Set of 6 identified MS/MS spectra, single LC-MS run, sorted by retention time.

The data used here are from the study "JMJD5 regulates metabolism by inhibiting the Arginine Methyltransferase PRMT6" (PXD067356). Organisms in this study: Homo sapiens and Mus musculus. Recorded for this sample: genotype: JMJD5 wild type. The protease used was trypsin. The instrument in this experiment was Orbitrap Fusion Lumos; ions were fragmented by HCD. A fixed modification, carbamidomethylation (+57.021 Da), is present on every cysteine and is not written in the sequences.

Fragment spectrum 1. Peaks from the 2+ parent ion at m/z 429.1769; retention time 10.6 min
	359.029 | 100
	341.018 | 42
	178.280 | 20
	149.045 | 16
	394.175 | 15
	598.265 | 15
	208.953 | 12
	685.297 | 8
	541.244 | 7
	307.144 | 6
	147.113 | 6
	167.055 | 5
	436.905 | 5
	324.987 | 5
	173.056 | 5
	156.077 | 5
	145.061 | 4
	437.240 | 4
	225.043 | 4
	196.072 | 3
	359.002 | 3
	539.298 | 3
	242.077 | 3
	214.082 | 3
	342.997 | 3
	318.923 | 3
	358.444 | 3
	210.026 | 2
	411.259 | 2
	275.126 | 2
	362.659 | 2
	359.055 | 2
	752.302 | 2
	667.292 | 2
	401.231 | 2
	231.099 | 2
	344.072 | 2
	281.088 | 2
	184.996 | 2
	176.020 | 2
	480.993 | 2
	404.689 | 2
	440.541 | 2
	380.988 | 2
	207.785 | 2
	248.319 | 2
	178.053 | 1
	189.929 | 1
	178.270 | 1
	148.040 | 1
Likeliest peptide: DGSGFSCK 99%
Annotated peaks:
	359.029 | 100 (unassigned)
	341.018 | 42 (unassigned)
	178.280 | 20 (unassigned)
	149.045 | 16 (unassigned)
	394.175 | 15 (y3)
	598.265 | 15 (y5)
	208.953 | 12 (unassigned)
	685.297 | 8 (y6)
	541.244 | 7 (y4)
	307.144 | 6 (y2)
	147.113 | 6 (y1)
	167.055 | 5 (unassigned)
	436.905 | 5 (unassigned)
	324.987 | 5 (unassigned)
	173.056 | 5 (b2)
	156.077 | 5 (unassigned)
	145.061 | 4 (a2)
	437.240 | 4 (unassigned)
	225.043 | 4 (unassigned)
	196.072 | 3 (unassigned)
	359.002 | 3 (unassigned)
	539.298 | 3 (unassigned)
	242.077 | 3 (b3-H2O)
	214.082 | 3 (unassigned)
	342.997 | 3 (unassigned)
	318.923 | 3 (unassigned)
	358.444 | 3 (unassigned)
	210.026 | 2 (unassigned)
	411.259 | 2 (unassigned)
	275.126 | 2 (unassigned)
	362.659 | 2 (y7-H2O++)
	359.055 | 2 (unassigned)
	752.302 | 2 (unassigned)
	667.292 | 2 (y6-H2O)
	401.231 | 2 (unassigned)
	231.099 | 2 (unassigned)
	344.072 | 2 (unassigned)
	281.088 | 2 (unassigned)
	184.996 | 2 (unassigned)
	176.020 | 2 (unassigned)
	480.993 | 2 (unassigned)
	404.689 | 2 (unassigned)
	440.541 | 2 (unassigned)
	380.988 | 2 (unassigned)
	207.785 | 2 (unassigned)
	248.319 | 2 (unassigned)
	178.053 | 1 (unassigned)
	189.929 | 1 (unassigned)
	178.270 | 1 (unassigned)
	148.040 | 1 (unassigned)

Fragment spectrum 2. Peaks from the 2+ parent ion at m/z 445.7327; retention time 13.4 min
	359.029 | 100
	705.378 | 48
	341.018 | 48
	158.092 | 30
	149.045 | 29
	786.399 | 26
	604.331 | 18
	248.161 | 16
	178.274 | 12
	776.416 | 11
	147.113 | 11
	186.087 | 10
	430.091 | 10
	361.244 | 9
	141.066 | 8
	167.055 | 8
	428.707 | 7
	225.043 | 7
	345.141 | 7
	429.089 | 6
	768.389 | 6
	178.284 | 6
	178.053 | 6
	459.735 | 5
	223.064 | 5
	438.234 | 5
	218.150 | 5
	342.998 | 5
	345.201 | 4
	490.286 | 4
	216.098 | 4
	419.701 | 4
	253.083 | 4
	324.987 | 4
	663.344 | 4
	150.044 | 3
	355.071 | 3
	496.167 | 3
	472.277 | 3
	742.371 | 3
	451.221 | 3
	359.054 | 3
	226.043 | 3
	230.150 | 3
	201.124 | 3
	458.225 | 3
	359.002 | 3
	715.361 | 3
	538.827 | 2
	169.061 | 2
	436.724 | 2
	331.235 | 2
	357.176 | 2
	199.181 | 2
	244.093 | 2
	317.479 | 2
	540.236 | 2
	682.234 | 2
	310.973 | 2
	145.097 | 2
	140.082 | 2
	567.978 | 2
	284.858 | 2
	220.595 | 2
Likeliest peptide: NATNELTK 99%
Annotated peaks:
	359.029 | 100 (unassigned)
	705.378 | 48 (y6)
	341.018 | 48 (unassigned)
	158.092 | 30 (a2)
	149.045 | 29 (unassigned)
	786.399 | 26 (unassigned)
	604.331 | 18 (y5)
	248.161 | 16 (y2)
	178.274 | 12 (unassigned)
	776.416 | 11 (y7)
	147.113 | 11 (y1)
	186.087 | 10 (b2)
	430.091 | 10 (unassigned)
	361.244 | 9 (y3)
	141.066 | 8 (unassigned)
	167.055 | 8 (unassigned)
	428.707 | 7 (unassigned)
	225.043 | 7 (unassigned)
	345.141 | 7 (int. TNE)
	429.089 | 6 (unassigned)
	768.389 | 6 (unassigned)
	178.284 | 6 (unassigned)
	178.053 | 6 (unassigned)
	459.735 | 5 (unassigned)
	223.064 | 5 (unassigned)
	438.234 | 5 (unassigned)
	218.150 | 5 (unassigned)
	342.998 | 5 (unassigned)
	345.201 | 4 (unassigned)
	490.286 | 4 (y4)
	216.098 | 4 (unassigned)
	419.701 | 4 (unassigned)
	253.083 | 4 (unassigned)
	324.987 | 4 (unassigned)
	663.344 | 4 (unassigned)
	150.044 | 3 (unassigned)
	355.071 | 3 (unassigned)
	496.167 | 3 (unassigned)
	472.277 | 3 (y4-H2O)
	742.371 | 3 (unassigned)
	451.221 | 3 (unassigned)
	359.054 | 3 (unassigned)
	226.043 | 3 (unassigned)
	230.150 | 3 (y2-H2O)
	201.124 | 3 (unassigned)
	458.225 | 3 (int. TNEL)
	359.002 | 3 (unassigned)
	715.361 | 3 (unassigned)
	538.827 | 2 (unassigned)
	169.061 | 2 (b2-NH3)
	436.724 | 2 (prec-H2O++)
	331.235 | 2 (unassigned)
	357.176 | 2 (int. NEL)
	199.181 | 2 (unassigned)
	244.093 | 2 (unassigned)
	317.479 | 2 (unassigned)
	540.236 | 2 (unassigned)
	682.234 | 2 (unassigned)
	310.973 | 2 (unassigned)
	145.097 | 2 (unassigned)
	140.082 | 2 (unassigned)
	567.978 | 2 (unassigned)
	284.858 | 2 (unassigned)
	220.595 | 2 (unassigned)

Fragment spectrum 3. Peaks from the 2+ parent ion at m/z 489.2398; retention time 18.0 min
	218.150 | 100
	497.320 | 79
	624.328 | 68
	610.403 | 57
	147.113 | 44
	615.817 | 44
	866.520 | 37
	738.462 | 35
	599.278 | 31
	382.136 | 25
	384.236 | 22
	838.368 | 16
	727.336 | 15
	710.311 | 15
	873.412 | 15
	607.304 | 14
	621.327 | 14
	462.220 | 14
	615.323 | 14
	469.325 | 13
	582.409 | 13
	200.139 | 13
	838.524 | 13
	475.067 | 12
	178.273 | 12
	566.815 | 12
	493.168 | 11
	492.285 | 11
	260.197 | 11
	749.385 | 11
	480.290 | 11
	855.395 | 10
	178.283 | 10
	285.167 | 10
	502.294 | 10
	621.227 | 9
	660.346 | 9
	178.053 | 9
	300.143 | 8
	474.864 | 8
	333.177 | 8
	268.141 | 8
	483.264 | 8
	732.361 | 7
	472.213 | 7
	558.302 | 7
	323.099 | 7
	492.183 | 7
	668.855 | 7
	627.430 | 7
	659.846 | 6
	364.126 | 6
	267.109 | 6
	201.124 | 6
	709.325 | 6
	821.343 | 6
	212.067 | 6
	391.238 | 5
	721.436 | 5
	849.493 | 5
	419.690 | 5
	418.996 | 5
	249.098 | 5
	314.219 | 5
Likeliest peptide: NNQETMIK 90%
Annotated peaks:
	218.150 | 100 (unassigned)
	497.320 | 79 (unassigned)
	624.328 | 68 (unassigned)
	610.403 | 57 (unassigned)
	147.113 | 44 (y1)
	615.817 | 44 (unassigned)
	866.520 | 37 (unassigned)
	738.462 | 35 (unassigned)
	599.278 | 31 (unassigned)
	382.136 | 25 (unassigned)
	384.236 | 22 (unassigned)
	838.368 | 16 (unassigned)
	727.336 | 15 (unassigned)
	710.311 | 15 (unassigned)
	873.412 | 15 (unassigned)
	607.304 | 14 (unassigned)
	621.327 | 14 (y5)
	462.220 | 14 (unassigned)
	615.323 | 14 (unassigned)
	469.325 | 13 (unassigned)
	582.409 | 13 (unassigned)
	200.139 | 13 (unassigned)
	838.524 | 13 (unassigned)
	475.067 | 12 (unassigned)
	178.273 | 12 (unassigned)
	566.815 | 12 (unassigned)
	493.168 | 11 (unassigned)
	492.285 | 11 (y4)
	260.197 | 11 (y2)
	749.385 | 11 (y6)
	480.290 | 11 (unassigned)
	855.395 | 10 (unassigned)
	178.283 | 10 (unassigned)
	285.167 | 10 (unassigned)
	502.294 | 10 (unassigned)
	621.227 | 9 (unassigned)
	660.346 | 9 (unassigned)
	178.053 | 9 (unassigned)
	300.143 | 8 (unassigned)
	474.864 | 8 (unassigned)
	333.177 | 8 (unassigned)
	268.141 | 8 (unassigned)
	483.264 | 8 (unassigned)
	732.361 | 7 (y6-NH3)
	472.213 | 7 (unassigned)
	558.302 | 7 (unassigned)
	323.099 | 7 (unassigned)
	492.183 | 7 (unassigned)
	668.855 | 7 (unassigned)
	627.430 | 7 (unassigned)
	659.846 | 6 (unassigned)
	364.126 | 6 (unassigned)
	267.109 | 6 (unassigned)
	201.124 | 6 (unassigned)
	709.325 | 6 (unassigned)
	821.343 | 6 (unassigned)
	212.067 | 6 (b2-NH3)
	391.238 | 5 (y3)
	721.436 | 5 (unassigned)
	849.493 | 5 (unassigned)
	419.690 | 5 (unassigned)
	418.996 | 5 (unassigned)
	249.098 | 5 (unassigned)
	314.219 | 5 (unassigned)

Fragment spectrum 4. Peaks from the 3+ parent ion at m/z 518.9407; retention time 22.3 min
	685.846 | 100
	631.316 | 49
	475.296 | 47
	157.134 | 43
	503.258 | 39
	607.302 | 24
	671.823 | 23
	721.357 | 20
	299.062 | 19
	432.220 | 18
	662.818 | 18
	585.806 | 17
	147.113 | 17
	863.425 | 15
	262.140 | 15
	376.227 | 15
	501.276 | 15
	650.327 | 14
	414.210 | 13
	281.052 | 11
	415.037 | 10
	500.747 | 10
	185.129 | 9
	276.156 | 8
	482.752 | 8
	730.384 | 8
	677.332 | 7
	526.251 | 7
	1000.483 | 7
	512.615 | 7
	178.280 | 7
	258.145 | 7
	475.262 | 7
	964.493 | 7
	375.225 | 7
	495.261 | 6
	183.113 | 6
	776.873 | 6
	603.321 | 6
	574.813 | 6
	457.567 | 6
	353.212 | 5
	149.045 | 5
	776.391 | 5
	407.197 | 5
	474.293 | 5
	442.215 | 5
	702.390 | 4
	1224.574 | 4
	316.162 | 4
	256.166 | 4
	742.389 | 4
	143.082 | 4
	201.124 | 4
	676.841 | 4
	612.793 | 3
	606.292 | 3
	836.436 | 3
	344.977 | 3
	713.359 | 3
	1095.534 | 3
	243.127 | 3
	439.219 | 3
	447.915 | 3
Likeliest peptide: AIAEHRSLAAQMEK 99%
Annotated peaks:
	685.846 | 100 (y12++)
	631.316 | 49 (unassigned)
	475.296 | 47 (unassigned)
	157.134 | 43 (a2)
	503.258 | 39 (unassigned)
	607.302 | 24 (unassigned)
	671.823 | 23 (unassigned)
	721.357 | 20 (unassigned)
	299.062 | 19 (unassigned)
	432.220 | 18 (unassigned)
	662.818 | 18 (unassigned)
	585.806 | 17 (y10++)
	147.113 | 17 (y1)
	863.425 | 15 (unassigned)
	262.140 | 15 (unassigned)
	376.227 | 15 (unassigned)
	501.276 | 15 (unassigned)
	650.327 | 14 (y11++)
	414.210 | 13 (unassigned)
	281.052 | 11 (unassigned)
	415.037 | 10 (unassigned)
	500.747 | 10 (unassigned)
	185.129 | 9 (b2)
	276.156 | 8 (y2)
	482.752 | 8 (unassigned)
	730.384 | 8 (unassigned)
	677.332 | 7 (y6)
	526.251 | 7 (unassigned)
	1000.483 | 7 (unassigned)
	512.615 | 7 (unassigned)
	178.280 | 7 (unassigned)
	258.145 | 7 (y2-H2O)
	475.262 | 7 (b9++)
	964.493 | 7 (unassigned)
	375.225 | 7 (unassigned)
	495.261 | 6 (y13+++)
	183.113 | 6 (unassigned)
	776.873 | 6 (unassigned)
	603.321 | 6 (unassigned)
	574.813 | 6 (b11++)
	457.567 | 6 (y12+++)
	353.212 | 5 (unassigned)
	149.045 | 5 (unassigned)
	776.391 | 5 (unassigned)
	407.197 | 5 (y3)
	474.293 | 5 (unassigned)
	442.215 | 5 (unassigned)
	702.390 | 4 (unassigned)
	1224.574 | 4 (unassigned)
	316.162 | 4 (unassigned)
	256.166 | 4 (b3)
	742.389 | 4 (y13++)
	143.082 | 4 (unassigned)
	201.124 | 4 (unassigned)
	676.841 | 4 (y12-H2O++)
	612.793 | 3 (unassigned)
	606.292 | 3 (y5)
	836.436 | 3 (unassigned)
	344.977 | 3 (unassigned)
	713.359 | 3 (unassigned)
	1095.534 | 3 (unassigned)
	243.127 | 3 (unassigned)
	439.219 | 3 (unassigned)
	447.915 | 3 (unassigned)
Looks chimeric with: RTSSAQVEGGVHSLHSYEK, 4+, precursor 518.76. Ions: 432.220: b4, 439.219: y3, 503.258: b5, 526.251: y4, 631.316: b6, 730.384: b7, 776.391: y6, 863.425: y7, 1000.483: y8

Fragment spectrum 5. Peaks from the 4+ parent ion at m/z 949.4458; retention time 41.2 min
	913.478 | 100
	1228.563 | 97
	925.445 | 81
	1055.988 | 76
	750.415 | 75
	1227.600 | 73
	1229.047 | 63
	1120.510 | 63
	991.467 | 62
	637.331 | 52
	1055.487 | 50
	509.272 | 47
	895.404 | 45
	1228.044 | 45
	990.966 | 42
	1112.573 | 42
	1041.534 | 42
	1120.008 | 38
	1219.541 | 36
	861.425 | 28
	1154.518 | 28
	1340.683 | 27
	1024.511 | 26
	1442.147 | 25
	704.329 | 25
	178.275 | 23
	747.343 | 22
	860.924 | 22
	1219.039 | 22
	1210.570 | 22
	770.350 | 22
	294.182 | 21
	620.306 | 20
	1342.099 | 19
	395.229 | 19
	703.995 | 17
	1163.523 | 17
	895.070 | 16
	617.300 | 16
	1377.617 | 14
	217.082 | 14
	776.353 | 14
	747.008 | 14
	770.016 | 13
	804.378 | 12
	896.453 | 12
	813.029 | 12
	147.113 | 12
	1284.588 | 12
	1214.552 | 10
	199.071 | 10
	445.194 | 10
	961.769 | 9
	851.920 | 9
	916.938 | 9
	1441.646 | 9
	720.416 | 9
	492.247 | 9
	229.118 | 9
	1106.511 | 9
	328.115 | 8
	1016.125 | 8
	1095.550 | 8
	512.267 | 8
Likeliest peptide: YPLGHEVNHSRETSIEMEESELDAQYLQNTFK 99%
Annotated peaks:
	913.478 | 100 (y7)
	1228.563 | 97 (unassigned)
	925.445 | 81 (b16++)
	1055.988 | 76 (b18++ isotope)
	750.415 | 75 (y6)
	1227.600 | 73 (y10)
	1229.047 | 63 (unassigned)
	1120.510 | 63 (b19++ isotope)
	991.467 | 62 (b17++ isotope)
	637.331 | 52 (y5)
	1055.487 | 50 (b18++)
	509.272 | 47 (y4)
	895.404 | 45 (b23+++ isotope)
	1228.044 | 45 (b21++)
	990.966 | 42 (b17++)
	1112.573 | 42 (y9)
	1041.534 | 42 (y8)
	1120.008 | 38 (b19++)
	1219.541 | 36 (b21-NH3++)
	861.425 | 28 (b15++ isotope)
	1154.518 | 28 (b20-H2O++)
	1340.683 | 27 (y11)
	1024.511 | 26 (y8-NH3)
	1442.147 | 25 (b25++ isotope)
	704.329 | 25 (b18+++ isotope)
	178.275 | 23 (unassigned)
	747.343 | 22 (b19+++ isotope)
	860.924 | 22 (b15++)
	1219.039 | 22 (b21-H2O++)
	1210.570 | 22 (y10-NH3)
	770.350 | 22 (unassigned)
	294.182 | 21 (y2)
	620.306 | 20 (y5-NH3)
	1342.099 | 19 (b23++)
	395.229 | 19 (y3)
	703.995 | 17 (b18+++)
	1163.523 | 17 (b20++)
	895.070 | 16 (b23+++)
	617.300 | 16 (b16+++)
	1377.617 | 14 (b24++)
	217.082 | 14 (int. ES)
	776.353 | 14 (unassigned)
	747.008 | 14 (b19+++)
	770.016 | 13 (unassigned)
	804.378 | 12 (b14++)
	896.453 | 12 (y7-NH3)
	813.029 | 12 (unassigned)
	147.113 | 12 (y1)
	1284.588 | 12 (b22++)
	1214.552 | 10 (unassigned)
	199.071 | 10 (int. ES-H2O)
	445.194 | 10 (int. SELD)
	961.769 | 9 (unassigned)
	851.920 | 9 (b15-H2O++)
	916.938 | 9 (b16-NH3++)
	1441.646 | 9 (b25++)
	720.416 | 9 (unassigned)
	492.247 | 9 (y4-NH3)
	229.118 | 9 (int. EV)
	1106.511 | 9 (unassigned)
	328.115 | 8 (unassigned)
	1016.125 | 8 (unassigned)
	1095.550 | 8 (y9-NH3)
	512.267 | 8 (y8-H2O++)

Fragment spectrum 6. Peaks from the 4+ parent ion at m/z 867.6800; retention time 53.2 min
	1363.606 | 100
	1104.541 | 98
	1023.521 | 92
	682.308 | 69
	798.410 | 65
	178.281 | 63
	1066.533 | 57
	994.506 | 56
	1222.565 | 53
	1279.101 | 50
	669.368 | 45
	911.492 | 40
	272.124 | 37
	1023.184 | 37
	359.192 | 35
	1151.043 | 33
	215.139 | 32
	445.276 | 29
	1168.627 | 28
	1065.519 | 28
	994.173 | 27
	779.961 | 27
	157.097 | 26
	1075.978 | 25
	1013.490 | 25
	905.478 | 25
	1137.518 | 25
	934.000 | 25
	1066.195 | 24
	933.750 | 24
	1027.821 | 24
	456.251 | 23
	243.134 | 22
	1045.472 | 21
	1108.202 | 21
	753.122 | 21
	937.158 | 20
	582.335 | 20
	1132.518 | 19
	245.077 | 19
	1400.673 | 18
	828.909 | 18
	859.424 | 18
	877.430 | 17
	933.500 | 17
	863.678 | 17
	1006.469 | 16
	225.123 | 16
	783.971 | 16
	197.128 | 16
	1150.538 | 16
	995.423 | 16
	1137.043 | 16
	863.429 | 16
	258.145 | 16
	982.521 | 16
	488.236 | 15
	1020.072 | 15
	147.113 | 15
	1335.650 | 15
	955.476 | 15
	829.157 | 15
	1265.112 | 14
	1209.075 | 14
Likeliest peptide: GVDESGDVFRATYAAFRCSPISGLLESHGIQK 90%
Annotated peaks:
	1363.606 | 100 (unassigned)
	1104.541 | 98 (y30+++)
	1023.521 | 92 (y28+++ isotope)
	682.308 | 69 (unassigned)
	798.410 | 65 (y7)
	178.281 | 63 (unassigned)
	1066.533 | 57 (y29+++ isotope)
	994.506 | 56 (y27+++ isotope)
	1222.565 | 53 (b23++)
	1279.101 | 50 (b24++)
	669.368 | 45 (y6)
	911.492 | 40 (y8)
	272.124 | 37 (b3)
	1023.184 | 37 (y28+++)
	359.192 | 35 (unassigned)
	1151.043 | 33 (b21++ isotope)
	215.139 | 32 (unassigned)
	445.276 | 29 (y4)
	1168.627 | 28 (y11)
	1065.519 | 28 (unassigned)
	994.173 | 27 (y27+++)
	779.961 | 27 (unassigned)
	157.097 | 26 (b2)
	1075.978 | 25 (unassigned)
	1013.490 | 25 (unassigned)
	905.478 | 25 (unassigned)
	1137.518 | 25 (unassigned)
	934.000 | 25 (unassigned)
	1066.195 | 24 (y29+++)
	933.750 | 24 (unassigned)
	1027.821 | 24 (unassigned)
	456.251 | 23 (y8++)
	243.134 | 22 (unassigned)
	1045.472 | 21 (b19++)
	1108.202 | 21 (unassigned)
	753.122 | 21 (unassigned)
	937.158 | 20 (unassigned)
	582.335 | 20 (y5)
	1132.518 | 19 (unassigned)
	245.077 | 19 (unassigned)
	1400.673 | 18 (unassigned)
	828.909 | 18 (unassigned)
	859.424 | 18 (unassigned)
	877.430 | 17 (unassigned)
	933.500 | 17 (unassigned)
	863.678 | 17 (prec-NH3++++ isotope)
	1006.469 | 16 (unassigned)
	225.123 | 16 (unassigned)
	783.971 | 16 (unassigned)
	197.128 | 16 (unassigned)
	1150.538 | 16 (b21++)
	995.423 | 16 (unassigned)
	1137.043 | 16 (unassigned)
	863.429 | 16 (prec-NH3++++)
	258.145 | 16 (y2-NH3)
	982.521 | 16 (unassigned)
	488.236 | 15 (unassigned)
	1020.072 | 15 (unassigned)
	147.113 | 15 (y1)
	1335.650 | 15 (b25++)
	955.476 | 15 (unassigned)
	829.157 | 15 (unassigned)
	1265.112 | 14 (unassigned)
	1209.075 | 14 (unassigned)